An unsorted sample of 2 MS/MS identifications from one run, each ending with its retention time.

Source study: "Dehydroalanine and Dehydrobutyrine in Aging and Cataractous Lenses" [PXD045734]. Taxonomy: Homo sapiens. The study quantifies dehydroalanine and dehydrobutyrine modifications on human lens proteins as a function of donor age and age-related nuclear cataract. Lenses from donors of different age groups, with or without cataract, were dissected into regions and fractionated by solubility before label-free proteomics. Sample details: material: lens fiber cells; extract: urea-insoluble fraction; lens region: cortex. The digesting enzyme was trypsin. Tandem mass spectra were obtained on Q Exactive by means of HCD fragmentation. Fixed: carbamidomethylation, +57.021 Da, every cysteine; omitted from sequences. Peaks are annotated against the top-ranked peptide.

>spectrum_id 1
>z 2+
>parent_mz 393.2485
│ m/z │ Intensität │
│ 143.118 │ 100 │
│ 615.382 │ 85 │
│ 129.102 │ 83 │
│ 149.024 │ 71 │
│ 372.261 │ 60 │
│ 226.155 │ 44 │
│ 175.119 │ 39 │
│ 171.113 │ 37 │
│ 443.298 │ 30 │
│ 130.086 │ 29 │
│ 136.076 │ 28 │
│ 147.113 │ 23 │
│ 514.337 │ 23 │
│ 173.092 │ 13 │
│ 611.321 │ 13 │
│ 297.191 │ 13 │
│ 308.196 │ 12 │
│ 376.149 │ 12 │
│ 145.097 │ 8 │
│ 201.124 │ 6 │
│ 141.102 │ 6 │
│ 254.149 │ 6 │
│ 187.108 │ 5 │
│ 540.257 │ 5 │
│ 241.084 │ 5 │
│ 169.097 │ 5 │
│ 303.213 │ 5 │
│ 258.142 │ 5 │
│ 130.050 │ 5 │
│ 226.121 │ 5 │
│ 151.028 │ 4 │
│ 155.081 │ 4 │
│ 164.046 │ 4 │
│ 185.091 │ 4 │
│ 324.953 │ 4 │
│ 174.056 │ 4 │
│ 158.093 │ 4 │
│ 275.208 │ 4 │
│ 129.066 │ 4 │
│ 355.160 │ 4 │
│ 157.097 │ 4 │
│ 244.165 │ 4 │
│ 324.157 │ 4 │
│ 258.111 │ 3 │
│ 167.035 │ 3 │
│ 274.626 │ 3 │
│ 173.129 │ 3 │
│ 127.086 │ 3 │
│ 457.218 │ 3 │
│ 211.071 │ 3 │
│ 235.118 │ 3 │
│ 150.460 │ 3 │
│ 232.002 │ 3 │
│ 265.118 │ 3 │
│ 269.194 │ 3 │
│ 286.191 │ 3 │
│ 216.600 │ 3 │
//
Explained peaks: y1-H2O (129.102), y1-NH3 (130.086), internal-AP-CO (141.102), a2 (143.118), internal-TA-CO (145.097), y1 (147.113), internal-TA-H2O (155.081), internal-AP (169.097), b2 (171.113), internal-TA (173.092), internal-VT-CO (173.129), internal-VT (201.124), internal-PK (226.155), a3 (244.165), b3-H2O (254.149), y2 (275.208), internal-APK (297.191), y6++ (308.196), y3 (372.261), y4 (443.298), y5 (514.337), y6 (615.382)
Peptide: AVTAAPKK - 0.99
Retention time: 19.5 min

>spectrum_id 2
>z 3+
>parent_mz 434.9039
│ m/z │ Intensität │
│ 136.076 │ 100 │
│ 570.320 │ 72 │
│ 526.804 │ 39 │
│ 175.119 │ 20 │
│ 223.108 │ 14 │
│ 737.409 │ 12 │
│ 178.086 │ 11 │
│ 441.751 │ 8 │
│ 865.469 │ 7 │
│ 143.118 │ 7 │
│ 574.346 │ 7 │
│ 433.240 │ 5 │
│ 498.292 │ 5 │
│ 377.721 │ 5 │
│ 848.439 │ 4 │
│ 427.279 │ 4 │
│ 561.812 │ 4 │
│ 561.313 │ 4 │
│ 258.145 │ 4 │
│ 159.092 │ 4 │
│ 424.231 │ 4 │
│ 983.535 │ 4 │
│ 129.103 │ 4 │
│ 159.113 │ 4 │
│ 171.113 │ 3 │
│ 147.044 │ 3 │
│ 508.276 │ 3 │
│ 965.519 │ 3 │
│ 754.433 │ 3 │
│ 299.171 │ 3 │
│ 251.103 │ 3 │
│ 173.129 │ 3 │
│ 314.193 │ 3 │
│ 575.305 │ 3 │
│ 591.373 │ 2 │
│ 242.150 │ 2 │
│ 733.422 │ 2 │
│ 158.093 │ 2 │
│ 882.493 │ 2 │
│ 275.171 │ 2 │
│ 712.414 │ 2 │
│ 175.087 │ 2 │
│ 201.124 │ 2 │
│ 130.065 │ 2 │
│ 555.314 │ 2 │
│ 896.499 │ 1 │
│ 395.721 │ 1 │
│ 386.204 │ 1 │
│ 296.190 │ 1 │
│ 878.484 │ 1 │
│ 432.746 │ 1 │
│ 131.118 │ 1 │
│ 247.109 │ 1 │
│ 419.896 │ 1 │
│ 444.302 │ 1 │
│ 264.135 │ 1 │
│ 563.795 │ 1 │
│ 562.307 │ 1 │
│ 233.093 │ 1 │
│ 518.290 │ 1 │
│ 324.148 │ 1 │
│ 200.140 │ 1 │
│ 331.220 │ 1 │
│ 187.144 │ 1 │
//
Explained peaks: Y immonium (136.076), internal-GL-CO (143.118), y1-NH3 (158.093), internal-GL (171.113), y1 (175.119), a2 (223.108), b2-H2O (233.093), internal-LQ (242.150), b2 (251.103), internal-SGL (258.145), y4++ (296.190), internal-GLQ (299.171), y2-NH3 (314.193), y2 (331.220), y5++ (377.721), internal-SGLQ (386.204), y3-NH3 (427.279), y6-NH3++ (433.240), y6++ (441.751), y3 (444.302), y7++ (498.292), y8-NH3++ (518.290), y8++ (526.804), y9-H2O++ (561.313), y9-NH3++ (561.812), y9++ (570.320), y4-NH3 (574.346), y4 (591.373), y5-NH3 (737.409), y5 (754.433), y6-NH3 (865.469), y6 (882.493)
Peptide: YSGLQYFLRR - 0.99
Retention time: 48.1 min